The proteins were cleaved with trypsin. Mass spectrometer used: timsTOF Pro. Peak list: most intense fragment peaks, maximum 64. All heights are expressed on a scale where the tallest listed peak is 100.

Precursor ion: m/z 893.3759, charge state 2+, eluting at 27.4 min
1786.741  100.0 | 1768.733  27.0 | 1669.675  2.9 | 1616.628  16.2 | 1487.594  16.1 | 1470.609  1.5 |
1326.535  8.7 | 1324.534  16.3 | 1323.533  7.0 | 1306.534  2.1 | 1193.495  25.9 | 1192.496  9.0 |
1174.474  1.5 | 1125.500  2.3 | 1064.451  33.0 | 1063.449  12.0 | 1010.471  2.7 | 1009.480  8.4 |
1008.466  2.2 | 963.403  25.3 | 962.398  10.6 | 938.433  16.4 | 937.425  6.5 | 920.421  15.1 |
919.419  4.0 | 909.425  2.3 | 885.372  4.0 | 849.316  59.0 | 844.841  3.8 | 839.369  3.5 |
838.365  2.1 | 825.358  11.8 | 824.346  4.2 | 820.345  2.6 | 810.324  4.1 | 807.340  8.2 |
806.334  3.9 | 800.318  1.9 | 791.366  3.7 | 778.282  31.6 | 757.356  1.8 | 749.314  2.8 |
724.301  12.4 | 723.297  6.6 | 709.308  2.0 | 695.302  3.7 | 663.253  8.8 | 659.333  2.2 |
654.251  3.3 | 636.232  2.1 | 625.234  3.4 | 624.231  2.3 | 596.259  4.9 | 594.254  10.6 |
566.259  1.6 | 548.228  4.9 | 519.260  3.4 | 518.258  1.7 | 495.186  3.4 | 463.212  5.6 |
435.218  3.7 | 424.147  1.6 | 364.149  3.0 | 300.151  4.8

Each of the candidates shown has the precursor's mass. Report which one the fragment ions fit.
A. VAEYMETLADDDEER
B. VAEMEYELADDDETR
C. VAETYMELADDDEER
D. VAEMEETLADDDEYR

(A)

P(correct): 99%
Assigned peaks:
ion	m/z
b3	300.151
internal-AEY	364.149
a4	435.218
b4	463.212
internal-AEYM	495.186
y4	548.228
a5	566.259
b5	594.254
y5	663.253
a6	695.302
b6	723.297
y6	778.282
b7-H2O	806.334
b7	824.346
y7	849.316
b8-H2O	919.419
b8	937.425
y8	962.398
b9	1008.466
y9	1063.449
y10-H2O	1174.474
y10	1192.496
y11	1323.533